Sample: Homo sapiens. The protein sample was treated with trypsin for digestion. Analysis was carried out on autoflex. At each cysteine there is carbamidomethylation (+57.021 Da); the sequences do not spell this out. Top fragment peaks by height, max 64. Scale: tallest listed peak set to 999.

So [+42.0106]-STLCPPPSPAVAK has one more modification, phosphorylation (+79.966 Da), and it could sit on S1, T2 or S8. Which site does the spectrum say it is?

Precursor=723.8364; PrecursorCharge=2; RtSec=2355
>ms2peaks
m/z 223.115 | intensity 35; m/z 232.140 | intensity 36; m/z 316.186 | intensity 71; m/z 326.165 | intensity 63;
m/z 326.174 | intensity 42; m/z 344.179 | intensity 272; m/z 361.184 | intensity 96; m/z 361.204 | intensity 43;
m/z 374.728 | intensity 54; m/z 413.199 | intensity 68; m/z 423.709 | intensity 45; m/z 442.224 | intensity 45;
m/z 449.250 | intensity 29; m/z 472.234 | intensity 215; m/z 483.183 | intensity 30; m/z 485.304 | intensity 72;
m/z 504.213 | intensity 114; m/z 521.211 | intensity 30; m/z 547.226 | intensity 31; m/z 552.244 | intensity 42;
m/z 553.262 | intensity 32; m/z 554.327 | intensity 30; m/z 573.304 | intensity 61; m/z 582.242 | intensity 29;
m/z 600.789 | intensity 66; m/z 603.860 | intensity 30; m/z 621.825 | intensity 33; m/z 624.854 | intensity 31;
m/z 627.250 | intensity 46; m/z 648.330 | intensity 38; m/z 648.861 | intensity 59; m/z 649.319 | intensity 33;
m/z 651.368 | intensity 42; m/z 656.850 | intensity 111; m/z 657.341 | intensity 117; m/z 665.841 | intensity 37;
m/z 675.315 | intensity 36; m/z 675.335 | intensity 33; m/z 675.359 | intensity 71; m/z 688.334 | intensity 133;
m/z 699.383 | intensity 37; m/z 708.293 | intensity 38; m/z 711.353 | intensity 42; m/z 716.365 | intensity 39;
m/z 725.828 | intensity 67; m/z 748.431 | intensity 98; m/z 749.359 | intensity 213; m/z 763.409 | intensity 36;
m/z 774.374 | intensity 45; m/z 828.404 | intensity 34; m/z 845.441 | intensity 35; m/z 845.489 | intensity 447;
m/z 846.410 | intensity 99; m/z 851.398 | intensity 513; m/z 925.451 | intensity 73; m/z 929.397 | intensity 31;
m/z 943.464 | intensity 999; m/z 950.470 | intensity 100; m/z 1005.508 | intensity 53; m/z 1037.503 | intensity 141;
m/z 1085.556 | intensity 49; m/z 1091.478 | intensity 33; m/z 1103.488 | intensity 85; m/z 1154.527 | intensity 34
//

The site of modification is S8; the peptide is [+42.0106]-STLCPPPS[+79.9663]PAVAK. On the basis of b(3) at 344.179, y(9)^2 at 472.234 and y(9) at 943.464, the site that fits is S8, not T2. With the modification on S8 there is a fit to b(3) at 344.179, y(9)^2 at 472.234 and y(9) at 943.464; with it on S1 there is not.

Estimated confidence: firm
Fragment assignments:
- 316.186: a(3)
- 326.174: b(3)-18
- 344.179: b(3)
- 374.728: y(8)-98^2
- 423.709: y(8)^2
- 472.234: y(9)^2
- 485.304: y(5)
- 504.213: b(4)
- 552.244: y(10)^2
- 554.327: y(6)-98
- 627.250: PPPS[+79.9663]PA internal
- 748.431: y(8)-98
- 749.359: y(7)
- 828.404: y(8)-18
- 845.489: y(9)-98
- 846.410: y(8)
- 925.451: y(9)-18
- 943.464: y(9)
- 1005.508: y(10)-98
- 1103.488: y(10)